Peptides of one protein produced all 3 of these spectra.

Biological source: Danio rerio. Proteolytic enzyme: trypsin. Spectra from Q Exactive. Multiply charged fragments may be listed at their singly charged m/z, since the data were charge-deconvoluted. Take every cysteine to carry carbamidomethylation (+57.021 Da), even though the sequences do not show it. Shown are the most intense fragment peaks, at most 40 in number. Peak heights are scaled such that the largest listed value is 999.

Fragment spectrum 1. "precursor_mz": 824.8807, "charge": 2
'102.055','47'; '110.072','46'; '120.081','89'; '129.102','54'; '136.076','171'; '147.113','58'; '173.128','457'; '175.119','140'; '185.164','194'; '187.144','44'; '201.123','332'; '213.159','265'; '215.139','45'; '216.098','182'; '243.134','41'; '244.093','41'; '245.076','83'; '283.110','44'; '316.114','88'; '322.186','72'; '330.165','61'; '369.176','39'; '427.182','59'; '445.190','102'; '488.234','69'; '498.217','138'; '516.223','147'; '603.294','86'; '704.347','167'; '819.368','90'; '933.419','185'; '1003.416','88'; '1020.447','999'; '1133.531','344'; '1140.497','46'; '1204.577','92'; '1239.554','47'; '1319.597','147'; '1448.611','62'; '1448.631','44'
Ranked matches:
#1 SLEDAISNDTSGHFR 0.99
Annotation:
'102.055','47' imm E; '110.072','46' imm H; '120.081','89' imm F; '129.102','54' ?; '136.076','171' ?; '147.113','58' ?; '173.128','457' a2; '175.119','140' y1; '185.164','194' ?; '187.144','44' ?; '201.123','332' b2; '213.159','265' ?; '215.139','45' int LE-CO; '216.098','182' ?; '243.134','41' int LE; '244.093','41' ?; '245.076','83' int ED; '283.110','44' ?; '316.114','88' int EDA; '322.186','72' y2; '330.165','61' b3; '369.176','39' ?; '427.182','59' b4-H2O; '445.190','102' b4; '488.234','69' a5; '498.217','138' b5-H2O; '516.223','147' b5; '603.294','86' y5; '704.347','167' y6; '819.368','90' y7; '933.419','185' y8; '1003.416','88' y9-NH3; '1020.447','999' y9; '1133.531','344' y10; '1140.497','46' ?; '1204.577','92' y11; '1239.554','47' ?; '1319.597','147' y12; '1448.611','62' ?; '1448.631','44' y13

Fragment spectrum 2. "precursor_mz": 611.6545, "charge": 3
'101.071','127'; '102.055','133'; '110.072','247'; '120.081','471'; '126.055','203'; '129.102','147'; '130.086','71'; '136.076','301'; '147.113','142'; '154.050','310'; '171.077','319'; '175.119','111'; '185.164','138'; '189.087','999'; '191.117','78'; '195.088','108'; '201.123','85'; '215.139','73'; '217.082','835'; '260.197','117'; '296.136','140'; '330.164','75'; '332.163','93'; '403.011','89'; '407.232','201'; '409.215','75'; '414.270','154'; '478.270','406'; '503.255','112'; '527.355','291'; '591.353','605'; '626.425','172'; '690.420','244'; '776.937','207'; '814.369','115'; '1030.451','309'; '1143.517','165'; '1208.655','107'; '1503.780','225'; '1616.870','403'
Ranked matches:
#1 SELTGHFEELVLAM(+15.99)LK 0.99
Annotation:
'101.071','127' ?; '102.055','133' imm E; '110.072','247' imm H; '120.081','471' imm F; '126.055','203' ?; '129.102','147' y1-H2O; '130.086','71' y1-NH3; '136.076','301' ?; '147.113','142' y1; '154.050','310' ?; '171.077','319' ?; '175.119','111' ?; '185.164','138' ?; '189.087','999' a2; '191.117','78' ?; '195.088','108' int GH; '201.123','85' ?; '215.139','73' int LT; '217.082','835' b2; '260.197','117' y2; '296.136','140' int TGH; '330.164','75' b3; '332.163','93' int LAM(+15.99); '403.011','89' ?; '407.232','201' y3; '409.215','75' ?; '414.270','154' y4-CH4SO; '478.270','406' y4; '503.255','112' ?; '527.355','291' y5-CH4SO; '591.353','605' y5; '626.425','172' y6-CH4SO; '690.420','244' y6; '776.937','207' ?; '814.369','115' ?; '1030.451','309' b9; '1143.517','165' b10; '1208.655','107' y10; '1503.780','225' y13; '1616.870','403' y14

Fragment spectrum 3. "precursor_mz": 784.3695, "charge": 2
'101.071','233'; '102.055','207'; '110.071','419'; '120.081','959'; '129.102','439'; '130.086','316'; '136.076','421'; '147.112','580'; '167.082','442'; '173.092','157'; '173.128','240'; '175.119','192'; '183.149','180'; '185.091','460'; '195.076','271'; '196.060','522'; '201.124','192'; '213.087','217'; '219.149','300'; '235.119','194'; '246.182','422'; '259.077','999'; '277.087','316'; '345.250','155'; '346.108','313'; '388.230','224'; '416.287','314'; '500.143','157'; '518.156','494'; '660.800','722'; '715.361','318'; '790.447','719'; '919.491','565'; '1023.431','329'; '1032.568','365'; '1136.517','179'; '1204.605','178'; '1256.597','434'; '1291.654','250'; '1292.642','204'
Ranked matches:
#1 EM(+15.99)SGDLESGMVAVVK 0.99
Annotation:
'101.071','233' ?; '102.055','207' a1; '110.071','419' ?; '120.081','959' ?; '129.102','439' y1-H2O; '130.086','316' y1-NH3; '136.076','421' ?; '147.112','580' y1; '167.082','442' ?; '173.092','157' ?; '173.128','240' ?; '175.119','192' ?; '183.149','180' ?; '185.091','460' ?; '195.076','271' ?; '196.060','522' ?; '201.124','192' ?; '213.087','217' b2-CH4SO; '219.149','300' ?; '235.119','194' ?; '246.182','422' y2; '259.077','999' b2-H2O; '277.087','316' b2; '345.250','155' y3; '346.108','313' b3-H2O; '388.230','224' ?; '416.287','314' y4; '500.143','157' ?; '518.156','494' b5-H2O; '660.800','722' ?; '715.361','318' ?; '790.447','719' y8; '919.491','565' y9; '1023.431','329' ?; '1032.568','365' y10; '1136.517','179' ?; '1204.605','178' y12; '1256.597','434' ?; '1291.654','250' y13; '1292.642','204' ?

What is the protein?
Annexin (anxa11b, A0A8M1PC84).

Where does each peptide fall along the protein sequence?
SELTGHFEELVLAMLK (236-251), SLEDAISNDTSGHFR (301-315), EMSGDLESGMVAVVK (393-407).

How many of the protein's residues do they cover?
9%, that is 46 of 485 residues.